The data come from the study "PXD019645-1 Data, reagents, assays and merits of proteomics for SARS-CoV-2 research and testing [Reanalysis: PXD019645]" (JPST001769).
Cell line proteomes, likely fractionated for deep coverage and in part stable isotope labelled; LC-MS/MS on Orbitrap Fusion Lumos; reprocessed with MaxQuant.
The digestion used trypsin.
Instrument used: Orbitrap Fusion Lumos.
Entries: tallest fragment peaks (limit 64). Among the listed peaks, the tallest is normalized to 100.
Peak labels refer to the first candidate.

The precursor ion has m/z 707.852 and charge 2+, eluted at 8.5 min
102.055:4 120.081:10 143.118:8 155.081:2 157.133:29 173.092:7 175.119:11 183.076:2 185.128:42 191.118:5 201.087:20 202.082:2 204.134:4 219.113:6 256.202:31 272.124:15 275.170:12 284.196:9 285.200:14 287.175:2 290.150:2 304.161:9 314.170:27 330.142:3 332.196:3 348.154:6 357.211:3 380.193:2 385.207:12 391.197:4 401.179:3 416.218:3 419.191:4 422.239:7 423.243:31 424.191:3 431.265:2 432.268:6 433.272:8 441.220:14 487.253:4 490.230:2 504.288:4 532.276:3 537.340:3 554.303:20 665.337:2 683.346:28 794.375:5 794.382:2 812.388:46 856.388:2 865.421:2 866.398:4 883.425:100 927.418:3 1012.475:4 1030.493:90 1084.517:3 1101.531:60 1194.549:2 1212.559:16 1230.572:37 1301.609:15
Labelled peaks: 175.119 (y1 +R), 304.161 (y2 +E), 441.220 (y3 +H), 554.303 (y4 +L), 683.346 (y5 +E), 812.388 (y6 +E), 883.425 (y7 +A), 1030.493 (y8 +F), 1101.531 (y9 +A), 1230.572 (y10 +E), 1301.609 (y11 +A), 185.128 (b2 +LA), 314.170 (b3 +E), 385.207 (b4 +A), 532.276 (b5 +F), 424.191 (y3-NH3), 665.337 (y5-H2O), 794.382 (y6-H2O), 865.421 (y7-H2O), 866.398 (y7-NH3), 1012.475 (y8-H2O), 1212.559 (y10-H2O), 157.133 (a2), 357.211 (a4), 173.092 (internal AE-CO), 183.076 (internal AE-H2O), 191.118 (internal AF-CO), 201.087 (internal AE), 219.113 (internal AF), 272.124 (internal AEA), 290.150 (internal AFA), 330.142 (internal EAF-H2O), 348.154 (internal EAF), 380.193 (internal ELH), 419.191 (internal AEAF), 102.055 (immonium E), 120.081 (immonium F)
Top candidate: LAEAFAEELHER 0.99
Modifications: none | Chemical formula: C62H95N17O21 | Monoisotopic mass: 1413.6888 Da | Share of listed intensity explained: 79% | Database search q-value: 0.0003 | Order not shown by the fragments: none